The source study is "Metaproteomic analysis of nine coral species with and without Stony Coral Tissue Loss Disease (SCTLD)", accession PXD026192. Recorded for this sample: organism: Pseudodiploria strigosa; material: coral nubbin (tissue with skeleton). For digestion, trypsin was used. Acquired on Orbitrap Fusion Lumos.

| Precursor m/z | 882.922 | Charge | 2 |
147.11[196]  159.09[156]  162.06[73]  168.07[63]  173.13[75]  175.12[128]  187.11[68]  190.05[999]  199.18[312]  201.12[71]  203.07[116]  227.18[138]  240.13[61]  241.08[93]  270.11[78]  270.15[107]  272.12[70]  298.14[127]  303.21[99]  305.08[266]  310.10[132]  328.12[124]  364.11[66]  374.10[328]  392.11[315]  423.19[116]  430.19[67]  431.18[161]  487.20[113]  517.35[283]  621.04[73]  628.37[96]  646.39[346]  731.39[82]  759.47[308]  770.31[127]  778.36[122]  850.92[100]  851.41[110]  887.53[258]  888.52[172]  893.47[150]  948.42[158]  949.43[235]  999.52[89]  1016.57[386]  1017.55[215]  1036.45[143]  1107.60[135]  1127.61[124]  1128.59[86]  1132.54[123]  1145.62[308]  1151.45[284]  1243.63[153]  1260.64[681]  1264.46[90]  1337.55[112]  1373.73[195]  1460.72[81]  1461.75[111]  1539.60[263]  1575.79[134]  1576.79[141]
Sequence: (+42.01)-M(+15.99)DSLDEEQIETLRK (secure)
Mods: acetylation on the N-terminus and oxidation on M1
Matched intensity: 58%
Bonds covered: 12 of 13
Precursor neutral mass: 1763.829 Da
Stretches of unproven order: T11-L12
Identified fragments:
147.11[196] [y1+]  159.09[156] [n/a]  162.06[73] [a1+]  168.07[63] [n/a]  173.13[75] [internal-SL-CO]  175.12[128] [n/a]  187.11[68] [n/a]  190.05[999] [b1+]  199.18[312] [n/a]  201.12[71] [internal-SL]  203.07[116] [internal-DS]  227.18[138] [n/a]  240.13[61] [n/a]  241.08[93] [b2-CH4SO+]  270.11[78] [n/a]  270.15[107] [n/a]  272.12[70] [n/a]  298.14[127] [n/a]  303.21[99] [y2+]  305.08[266] [b2+]  310.10[132] [n/a]  328.12[124] [b3-CH4SO+]  364.11[66] [a3+]  374.10[328] [b3-H2O+]  392.11[315] [b3+]  423.19[116] [n/a]  430.19[67] [n/a]  431.18[161] [internal-DSLD]  487.20[113] [n/a]  517.35[283] [y4+]  621.04[73] [n/a]  628.37[96] [n/a]  646.39[346] [y5+]  731.39[82] [n/a]  759.47[308] [y6+]  770.31[127] [n/a]  778.36[122] [n/a]  850.92[100] [precursor-CH4SO++]  851.41[110] [n/a]  887.53[258] [y7+]  888.52[172] [n/a]  893.47[150] [n/a]  948.42[158] [n/a]  949.43[235] [n/a]  999.52[89] [n/a]  1016.57[386] [y8+]  1017.55[215] [n/a]  1036.45[143] [n/a]  1107.60[135] [n/a]  1127.61[124] [y9-H2O+]  1128.59[86] [y9-NH3+]  1132.54[123] [n/a]  1145.62[308] [y9+]  1151.45[284] [n/a]  1243.63[153] [y10-NH3+]  1260.64[681] [y10+]  1264.46[90] [n/a]  1337.55[112] [n/a]  1373.73[195] [y11+]  1460.72[81] [n/a]  1461.75[111] [n/a]  1539.60[263] [n/a]  1575.79[134] [y13+]  1576.79[141] [y13+ iso1]